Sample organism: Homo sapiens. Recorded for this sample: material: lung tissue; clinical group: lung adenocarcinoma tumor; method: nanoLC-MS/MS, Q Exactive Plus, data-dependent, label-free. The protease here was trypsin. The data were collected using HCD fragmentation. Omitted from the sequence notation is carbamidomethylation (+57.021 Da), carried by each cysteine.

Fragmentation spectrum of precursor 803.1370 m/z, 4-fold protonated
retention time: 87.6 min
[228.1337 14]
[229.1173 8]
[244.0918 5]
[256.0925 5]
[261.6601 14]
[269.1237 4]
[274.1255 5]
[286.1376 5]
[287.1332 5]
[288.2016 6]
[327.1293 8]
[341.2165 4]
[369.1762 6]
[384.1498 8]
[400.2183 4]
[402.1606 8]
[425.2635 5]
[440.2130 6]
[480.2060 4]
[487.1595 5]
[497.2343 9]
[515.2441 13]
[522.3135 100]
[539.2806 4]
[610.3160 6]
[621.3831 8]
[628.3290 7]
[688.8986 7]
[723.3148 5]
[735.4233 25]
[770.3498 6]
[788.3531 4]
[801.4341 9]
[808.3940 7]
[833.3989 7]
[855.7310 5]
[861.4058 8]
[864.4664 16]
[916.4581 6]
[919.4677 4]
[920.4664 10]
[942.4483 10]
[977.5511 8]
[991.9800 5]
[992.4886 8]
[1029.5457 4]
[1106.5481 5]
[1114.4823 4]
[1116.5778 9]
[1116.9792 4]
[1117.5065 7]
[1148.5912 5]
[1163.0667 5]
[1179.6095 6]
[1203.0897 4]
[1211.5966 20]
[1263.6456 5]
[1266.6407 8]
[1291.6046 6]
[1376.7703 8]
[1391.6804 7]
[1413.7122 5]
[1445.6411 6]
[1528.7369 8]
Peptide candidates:
- IN[Deamidated]GTQICPNDLVAFHDFSSDLENVPHLR | strong
Calculated mass: 3208.5248 Da
Mass error: -1.8 ppm
Intensity explained: 73%
Cleavages seen: 21 of 27
Protein match: Prolargin (PRELP, P51888)
Residues: 326-353
Explained peaks: 288.2016 (y2); 425.2635 (y3); 522.3135 (y4); 261.6601 (y4^2); 621.3831 (y5); 735.4233 (y6); 864.4664 (y7); 977.5511 (y8); 1179.6095 (y10); 1266.6407 (y11); 1413.7122 (y12); 1528.7369 (y13); 833.3989 (y14^2); 942.4483 (y16^2); 991.9800 (y17^2); 1163.0667 (y20^2); 1211.5966 (y21^2); 1291.6046 (y22^2); 861.4058 (y22^3); 229.1173 (b2); 286.1376 (b3); 515.2441 (b5); 628.3290 (b6); 788.3531 (b7); 1114.4823 (b10); 1203.0897 (y21-17^2); 369.1762 (b4-18); 497.2343 (b5-18); 610.3160 (b6-18); 770.3498 (b7-18); 244.0918 (internal EN); 269.1237 (internal GTQ-18); 287.1332 (internal GTQ); 327.1293 (internal PND); 400.2183 (internal GTQI); 402.1606 (internal N[Deamidated]GTQ); 440.2130 (internal PNDL); 487.1595 (internal CPND); 539.2806 (internal PNDLV); 992.4886 (y17^2 isotope)